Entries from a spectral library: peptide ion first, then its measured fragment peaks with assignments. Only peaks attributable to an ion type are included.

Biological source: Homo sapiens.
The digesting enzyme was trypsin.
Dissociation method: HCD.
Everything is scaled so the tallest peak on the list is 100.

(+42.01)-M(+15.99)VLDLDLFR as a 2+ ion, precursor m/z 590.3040
120.081  7% (immonium F)
158.092  2% (y1-NH3)
162.058  7% (a1)
175.119  14% (y1)
185.165  8% (int VL-CO)
190.053  100% (b1)
201.123  8% (int LD-CO)
213.159  4% (int VL)
229.118  7% (int LD)
289.121  23% (b2)
305.160  5% (y2-NH3)
322.187  4% (y2)
328.186  6% (int VLD)
342.201  2% (int LDL)
344.143  4% (int DLD)
418.243  1% (y3-NH3)
435.270  26% (y3)
453.233  2% (b4-CH4SO)
457.228  3% (int LDLD)
533.271  2% (y4-NH3)
550.296  9% (y4)
558.307  3% (prec-CH4SO 2+)
663.381  34% (y5)
761.385  2% (y6-NH3)
778.408  52% (y6)
891.491  39% (y7)
990.559  36% (y8)
Confidence: firm, 99%

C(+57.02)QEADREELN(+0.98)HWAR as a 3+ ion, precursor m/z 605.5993
133.043  32% (a1)
159.092  14% (immonium W)
175.119  35% (y1)
201.123  19% (int LN(+0.98)-CO)
229.118  17% (int LN(+0.98))
231.096  24% (int EE-CO)
241.082  17% (int EE-H2O)
246.155  16% (y2)
259.091  37% (int EE)
272.069  8% (b2-NH3)
285.150  19% (y4 2+)
289.096  26% (b2)
342.664  6% (y5 2+)
354.165  27% (int EEL-H2O)
372.174  15% (int EEL)
432.234  32% (y3)
569.294  58% (y4)
599.596  20% (prec-H2O 3+)
599.927  49% (prec-NH3 3+)
684.317  20% (y5)
699.335  33% (y11 2+)
754.847  15% (y12-H2O 2+)
755.348  22% (y12-H2O 2+ iso1)
763.852  100% (y12 2+)
819.368  26% (y13-NH3 2+)
827.874  18% (y13 2+)
1246.488  7% (b10)
Confidence: firm, 99%

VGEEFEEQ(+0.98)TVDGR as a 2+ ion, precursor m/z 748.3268
120.081  31% (immonium F)
129.102  25% (a2)
157.097  33% (b2)
159.076  14% (int GE-CO)
175.119  23% (y1)
187.071  49% (int GE)
201.123  28% (int TV)
232.140  100% (y2)
249.123  12% (int EF-CO)
277.117  25% (int EF)
286.140  28% (b3)
298.103  12% (int GEE-H2O)
316.113  45% (int GEE)
316.151  13% (int TVD)
347.170  25% (y3)
388.148  17% (int EEF-H2O)
406.160  18% (int EEF)
415.185  23% (b4)
446.233  19% (y4)
547.281  40% (y5)
658.310  12% (y6-H2O)
676.326  48% (y6)
787.357  13% (y7-H2O)
805.369  83% (y7)
916.406  15% (y8-H2O)
917.387  11% (y8-NH3)
934.409  96% (y8)
1081.475  90% (y9)
1210.520  39% (y10)
1396.585  22% (y12)
Confidence: firm, 99%

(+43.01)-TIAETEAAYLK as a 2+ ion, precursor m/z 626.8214
129.102  43% (y1-H2O)
130.086  30% (y1-NH3)
136.075  62% (immonium Y)
143.081  27% (int AA)
145.061  21% (b1)
147.113  50% (y1)
157.133  7% (int IA-CO)
173.092  33% (int AE-CO)
185.128  14% (int IA)
201.086  21% (int AE)
203.102  7% (int ET-CO)
213.087  31% (int ET-H2O)
231.097  15% (int ET)
240.134  100% (b2-H2O)
258.144  54% (b2)
260.197  28% (y2)
306.144  8% (int AAY)
314.170  7% (int IAE)
329.182  42% (b3)
423.262  36% (y3)
494.294  16% (y4)
565.332  33% (y5)
694.373  17% (y6)
795.427  60% (y7)
924.462  67% (y8)
977.493  17% (y9-H2O)
995.503  84% (y9)
Confidence: firm, 99%

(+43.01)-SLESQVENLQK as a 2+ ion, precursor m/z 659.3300
129.102  50% (y1-H2O)
130.086  35% (y1-NH3)
147.113  55% (y1)
226.118  85% (b2-H2O)
244.129  39% (b2)
257.160  16% (y2-H2O)
258.145  32% (y2-NH3)
275.171  20% (y2)
312.155  14% (int LES-H2O)
330.165  28% (int LES)
357.177  18% (int QVE)
373.173  38% (b3)
388.252  23% (y3)
502.298  38% (y4)
631.340  49% (y5)
730.408  77% (y6)
841.437  20% (y7-NH3)
858.472  26% (y7)
928.467  18% (y8-NH3)
945.497  100% (y8)
1057.517  14% (y9-NH3)
1074.542  38% (y9)
Confidence: firm, 99%